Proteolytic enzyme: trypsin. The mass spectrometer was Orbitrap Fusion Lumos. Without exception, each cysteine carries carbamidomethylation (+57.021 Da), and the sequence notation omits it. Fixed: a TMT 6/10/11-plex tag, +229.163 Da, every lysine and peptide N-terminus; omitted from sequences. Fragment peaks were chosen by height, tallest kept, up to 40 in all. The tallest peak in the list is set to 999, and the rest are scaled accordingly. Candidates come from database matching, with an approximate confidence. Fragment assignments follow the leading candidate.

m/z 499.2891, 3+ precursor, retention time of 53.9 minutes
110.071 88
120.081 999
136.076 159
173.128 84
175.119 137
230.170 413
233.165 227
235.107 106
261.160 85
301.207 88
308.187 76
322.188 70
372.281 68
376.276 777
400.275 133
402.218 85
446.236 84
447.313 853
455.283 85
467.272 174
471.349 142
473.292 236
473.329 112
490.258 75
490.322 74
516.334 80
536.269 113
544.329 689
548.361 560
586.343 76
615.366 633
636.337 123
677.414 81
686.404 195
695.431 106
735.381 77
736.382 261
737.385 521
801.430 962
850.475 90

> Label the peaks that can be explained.
y1 +K = 376.28, y2 +A = 447.31, y3 +T = 548.36, y4 +F = 695.43, b1 +A = 301.21, b3 +AT = 473.29, b4 +A = 544.33, b5 +A = 615.37, b6 +A = 686.40, b7 +D = 801.43, y4-H2O = 677.41, b3-H2O = 455.28, a4 = 516.33, immonium F = 120.08, cleaved tag = 230.17

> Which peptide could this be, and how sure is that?
#1 AATAAADFTAK (confidence 99%)